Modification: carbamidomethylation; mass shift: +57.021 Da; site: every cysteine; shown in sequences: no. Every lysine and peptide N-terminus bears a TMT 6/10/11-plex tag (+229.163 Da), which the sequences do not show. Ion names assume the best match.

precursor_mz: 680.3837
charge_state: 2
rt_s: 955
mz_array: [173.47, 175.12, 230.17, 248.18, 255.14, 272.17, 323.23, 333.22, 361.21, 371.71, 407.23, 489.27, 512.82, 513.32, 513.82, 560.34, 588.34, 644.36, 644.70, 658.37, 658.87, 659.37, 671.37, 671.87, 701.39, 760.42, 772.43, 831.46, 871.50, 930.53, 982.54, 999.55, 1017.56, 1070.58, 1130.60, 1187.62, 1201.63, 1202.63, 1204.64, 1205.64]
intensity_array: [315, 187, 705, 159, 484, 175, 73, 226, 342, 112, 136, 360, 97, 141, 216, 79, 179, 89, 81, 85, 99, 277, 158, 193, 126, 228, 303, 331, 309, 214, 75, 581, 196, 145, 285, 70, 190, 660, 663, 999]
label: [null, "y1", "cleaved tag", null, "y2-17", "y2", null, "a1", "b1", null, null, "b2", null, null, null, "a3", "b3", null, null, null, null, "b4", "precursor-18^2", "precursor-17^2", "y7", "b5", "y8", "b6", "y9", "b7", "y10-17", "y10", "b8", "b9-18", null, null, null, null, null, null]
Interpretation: MQVATAVSAPR, secure
Calculated mass: 1358.7543 Da
Mass error: -1.1 ppm
Bonds covered: 10 of 10
Organism: Chaetomium thermophilum
Observed mass: 1358.753 Da

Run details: The sample was obtained from Thermochaetoides thermophila. Sample conditions: strain: CGMCC 3.17990; material: mycelium; medium: CCM medium; time: 3 days growth; temperature: 30, 50 and 55 °C mixed in one TMT set; fraction: 7. The sample was digested using trypsin. For these measurements the instrument was Q Exactive Plus and fragmentation was done by HCD.